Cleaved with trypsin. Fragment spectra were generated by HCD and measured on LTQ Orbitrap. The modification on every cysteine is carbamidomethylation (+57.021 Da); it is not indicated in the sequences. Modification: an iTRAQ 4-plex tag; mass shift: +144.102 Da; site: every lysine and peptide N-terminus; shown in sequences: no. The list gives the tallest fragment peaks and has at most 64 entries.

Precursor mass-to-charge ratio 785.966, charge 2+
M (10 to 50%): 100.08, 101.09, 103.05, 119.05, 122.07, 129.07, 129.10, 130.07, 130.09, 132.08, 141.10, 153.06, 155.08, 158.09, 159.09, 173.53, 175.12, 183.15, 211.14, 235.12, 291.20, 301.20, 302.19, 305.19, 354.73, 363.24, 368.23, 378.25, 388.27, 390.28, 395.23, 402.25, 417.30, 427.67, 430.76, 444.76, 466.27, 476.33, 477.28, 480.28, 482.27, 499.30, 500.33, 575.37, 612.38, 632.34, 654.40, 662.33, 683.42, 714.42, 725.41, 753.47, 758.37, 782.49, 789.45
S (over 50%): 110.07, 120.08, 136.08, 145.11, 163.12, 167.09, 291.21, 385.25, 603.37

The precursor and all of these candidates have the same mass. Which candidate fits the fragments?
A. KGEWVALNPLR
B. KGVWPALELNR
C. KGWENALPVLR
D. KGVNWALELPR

Option: A; peptide: KGEWVALNPLR. b and y ions that find a matching peak: 11 for A, 3 for B, 4 for C and 3 for D.

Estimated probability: 99%
Annotated peaks: 603.37 is b3+, 385.25 is y3+, 145.11 is tag ion, 683.42 is y6+, 480.28 is b6++, 444.76 is b5++, 175.12 is y1+, 368.23 is y3-NH3+, 158.09 is y1-NH3+, 782.49 is y7+, 499.30 is y4+, 575.37 is a3+, 482.27 is y4-NH3+, 159.09 is immonium W, 789.45 is b4+, 417.30 is b1+, 612.38 is y5+